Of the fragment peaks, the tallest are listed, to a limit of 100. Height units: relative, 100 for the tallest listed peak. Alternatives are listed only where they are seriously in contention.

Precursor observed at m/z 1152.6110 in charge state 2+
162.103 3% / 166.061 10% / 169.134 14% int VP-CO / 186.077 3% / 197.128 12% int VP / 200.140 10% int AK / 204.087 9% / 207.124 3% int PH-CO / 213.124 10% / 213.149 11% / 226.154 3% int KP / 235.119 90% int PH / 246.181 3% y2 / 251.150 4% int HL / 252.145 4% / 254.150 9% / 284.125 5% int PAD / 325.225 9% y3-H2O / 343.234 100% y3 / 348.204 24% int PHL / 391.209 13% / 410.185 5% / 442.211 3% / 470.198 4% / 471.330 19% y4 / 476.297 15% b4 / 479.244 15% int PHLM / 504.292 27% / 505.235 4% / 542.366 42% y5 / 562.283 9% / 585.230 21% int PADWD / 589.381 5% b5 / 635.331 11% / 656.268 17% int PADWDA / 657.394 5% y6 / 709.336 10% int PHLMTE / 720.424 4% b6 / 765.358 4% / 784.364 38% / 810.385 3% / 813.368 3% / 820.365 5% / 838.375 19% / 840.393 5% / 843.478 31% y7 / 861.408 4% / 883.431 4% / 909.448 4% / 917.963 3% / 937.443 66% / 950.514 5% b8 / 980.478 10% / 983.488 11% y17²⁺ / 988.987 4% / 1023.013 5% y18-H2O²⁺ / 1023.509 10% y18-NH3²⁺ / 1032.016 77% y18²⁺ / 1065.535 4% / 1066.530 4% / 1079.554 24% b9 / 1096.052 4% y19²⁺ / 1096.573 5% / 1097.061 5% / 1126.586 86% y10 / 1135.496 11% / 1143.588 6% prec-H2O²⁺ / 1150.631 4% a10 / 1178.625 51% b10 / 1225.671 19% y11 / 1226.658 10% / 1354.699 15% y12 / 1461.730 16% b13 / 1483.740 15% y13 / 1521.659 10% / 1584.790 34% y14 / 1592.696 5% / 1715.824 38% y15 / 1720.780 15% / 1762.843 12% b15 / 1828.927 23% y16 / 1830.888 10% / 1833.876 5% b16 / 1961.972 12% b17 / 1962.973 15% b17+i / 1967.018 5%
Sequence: IKPHLMTEEVPADWDAKPVK (very high, 99%)
Bonds covered: 16 of 19
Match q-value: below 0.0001
Taxon: Dreissena polymorpha
Observed mass: 2303.207 Da

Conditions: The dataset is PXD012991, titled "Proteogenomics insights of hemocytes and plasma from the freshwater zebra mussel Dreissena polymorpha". Taxonomy: Dreissena polymorpha. Protein digestion was performed with trypsin. The data come from Q Exactive.